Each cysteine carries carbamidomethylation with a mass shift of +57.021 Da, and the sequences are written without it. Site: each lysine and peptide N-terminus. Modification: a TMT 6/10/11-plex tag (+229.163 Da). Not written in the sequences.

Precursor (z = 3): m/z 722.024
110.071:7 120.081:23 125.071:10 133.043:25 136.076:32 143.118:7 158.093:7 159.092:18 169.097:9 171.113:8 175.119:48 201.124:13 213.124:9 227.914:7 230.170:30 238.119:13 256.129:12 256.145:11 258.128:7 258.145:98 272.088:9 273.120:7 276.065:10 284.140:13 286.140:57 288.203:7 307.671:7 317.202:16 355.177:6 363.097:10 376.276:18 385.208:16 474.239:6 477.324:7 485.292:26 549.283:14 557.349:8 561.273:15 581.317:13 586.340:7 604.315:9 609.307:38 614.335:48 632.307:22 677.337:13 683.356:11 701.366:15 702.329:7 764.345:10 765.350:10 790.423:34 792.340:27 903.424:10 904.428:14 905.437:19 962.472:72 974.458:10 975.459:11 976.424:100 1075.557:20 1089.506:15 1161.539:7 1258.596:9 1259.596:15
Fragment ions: 175.119 y1, 288.203 y2, 549.283 y4, 677.337 y5, 790.423 y6, 962.472 y8, 1075.557 y9, 317.202 b1, 485.292 b3, 614.335 b4, 701.366 b5, 976.424 b7, 1089.506 b8, 158.093 y1-NH3, 683.356 b5-H2O, 586.340 a4, 286.140 int LGD, 363.097 int SCD, 133.043 C(cam) immonium, 230.170 whole tag
Hits:
1. SPAESCDLLGDIQTCIR (0.99)
Modifications: only the fixed ones
Theoretical neutral mass: 2163.0503 Da
Backbone bonds with an ion: 12 of 16
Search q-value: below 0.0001
Source protein: Myb-binding protein 1A (MYBBP1A, Q9BQG0)
Position in protein: 609-625
Protein's organism: Homo sapiens
Observed mass: 2163.050 Da
Order not shown by the fragments: P2-A3, C6-D7, G10-D11, T14-C15

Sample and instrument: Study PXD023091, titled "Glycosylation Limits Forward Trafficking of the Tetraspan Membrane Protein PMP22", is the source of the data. The origin of the sample is Homo sapiens. Conditions of this sample: strain: HEK293; material: cell lysate; treatment: anti-myc co-immunoprecipitation (PMP22 bait); extract: anti-myc immunoprecipitate; method: TMT 6-plex, MudPIT LC-MS/MS. Protease: trypsin. Fragmented using HCD.